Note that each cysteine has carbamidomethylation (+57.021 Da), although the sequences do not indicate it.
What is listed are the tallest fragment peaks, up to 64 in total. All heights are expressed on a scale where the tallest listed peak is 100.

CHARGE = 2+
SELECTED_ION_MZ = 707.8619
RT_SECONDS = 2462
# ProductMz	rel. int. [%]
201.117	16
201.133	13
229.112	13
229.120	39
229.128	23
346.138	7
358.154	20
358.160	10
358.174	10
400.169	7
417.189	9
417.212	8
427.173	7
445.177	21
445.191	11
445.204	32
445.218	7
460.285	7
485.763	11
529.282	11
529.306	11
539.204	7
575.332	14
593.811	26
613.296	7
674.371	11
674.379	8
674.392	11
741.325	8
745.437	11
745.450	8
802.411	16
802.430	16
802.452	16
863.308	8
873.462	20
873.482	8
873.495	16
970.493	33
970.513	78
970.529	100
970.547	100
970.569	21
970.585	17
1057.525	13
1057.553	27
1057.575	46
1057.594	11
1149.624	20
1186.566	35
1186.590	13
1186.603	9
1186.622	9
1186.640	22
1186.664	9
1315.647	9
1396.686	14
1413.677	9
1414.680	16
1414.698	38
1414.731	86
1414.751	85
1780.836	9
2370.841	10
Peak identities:
  460.285 y4
  674.379 y6
  802.452 y8
  873.482 y9
  970.529 y10
  485.763 y10^2
  1057.553 y11
  529.282 y11^2
  1186.603 y12
  593.811 y12^2
  1315.647 y13
  229.120 b2
  358.160 b3
  445.191 b4
Ranked matches:
1. VEESPAGAVDATLR: very strong
Formula: C59H99N17O23; Monoisotopic mass: 1413.7100 Da; Precursor mass error: -0.5 ppm; Backbone bonds with an ion: 8 of 13; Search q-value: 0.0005; Species: Gossypium hirsutum; Residues whose order the peaks leave open: G7-A8, V9-D10, A11-R14

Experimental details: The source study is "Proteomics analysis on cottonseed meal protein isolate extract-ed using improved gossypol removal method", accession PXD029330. The sample is from Gossypium hirsutum. Digested with trypsin. The mass spectrometer used for acquisition was TripleTOF 6600.